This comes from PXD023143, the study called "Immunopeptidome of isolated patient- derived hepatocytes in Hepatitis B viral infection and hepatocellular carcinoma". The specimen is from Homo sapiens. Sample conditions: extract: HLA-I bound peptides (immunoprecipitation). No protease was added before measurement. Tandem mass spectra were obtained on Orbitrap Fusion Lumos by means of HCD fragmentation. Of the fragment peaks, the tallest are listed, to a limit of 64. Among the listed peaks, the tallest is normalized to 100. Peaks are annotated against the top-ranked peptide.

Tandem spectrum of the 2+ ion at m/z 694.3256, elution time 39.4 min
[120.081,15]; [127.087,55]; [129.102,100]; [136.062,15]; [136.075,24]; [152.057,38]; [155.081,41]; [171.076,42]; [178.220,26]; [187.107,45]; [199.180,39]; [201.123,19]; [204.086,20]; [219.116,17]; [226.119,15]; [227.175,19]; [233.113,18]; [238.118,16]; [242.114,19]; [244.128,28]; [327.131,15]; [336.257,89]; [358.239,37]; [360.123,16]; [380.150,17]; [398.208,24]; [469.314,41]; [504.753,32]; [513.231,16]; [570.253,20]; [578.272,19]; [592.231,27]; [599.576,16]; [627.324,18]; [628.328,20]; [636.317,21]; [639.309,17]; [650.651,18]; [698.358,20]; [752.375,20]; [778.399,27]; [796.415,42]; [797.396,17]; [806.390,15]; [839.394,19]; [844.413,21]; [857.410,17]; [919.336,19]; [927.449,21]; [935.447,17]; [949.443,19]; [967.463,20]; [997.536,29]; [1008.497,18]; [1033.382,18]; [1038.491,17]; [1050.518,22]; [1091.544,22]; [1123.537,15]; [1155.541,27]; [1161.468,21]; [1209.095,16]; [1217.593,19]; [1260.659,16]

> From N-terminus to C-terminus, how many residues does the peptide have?
Its length is 12 residues.

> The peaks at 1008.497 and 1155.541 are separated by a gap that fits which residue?
Gap: 147.044 | Match: methionine (M) with oxidation | Residue mass: 147.035

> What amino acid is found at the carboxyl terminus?
Residue: aspartate (D).

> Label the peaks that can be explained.
y(2) +VD 233.113, y(3) +M(+15.99) 380.150, y(5) +PD 592.231, y(8) +PDD 919.336, y(9) +N 1033.382, y(10) +K 1161.468, b(2) +IL 227.175, b(4) +KN 469.314, b(7) +PDD 796.415, b(9) +PD 1008.497, b(9)++ 504.753, b(10) +M(+15.99) 1155.541, b(10)++ 578.272, b(7)-H2O 778.399, b(10)-CH4SO 1091.544, a(2) 199.180, internal NPD 327.131, internal PDM(+15.99) 360.123

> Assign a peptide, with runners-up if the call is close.
1. ILKNPDDPDM(+15.99)VD - 0.99

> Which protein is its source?
Filaggrin (FLG, P20930), residues 44 to 55.

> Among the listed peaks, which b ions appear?
b2, b4, b7, b9 and b10.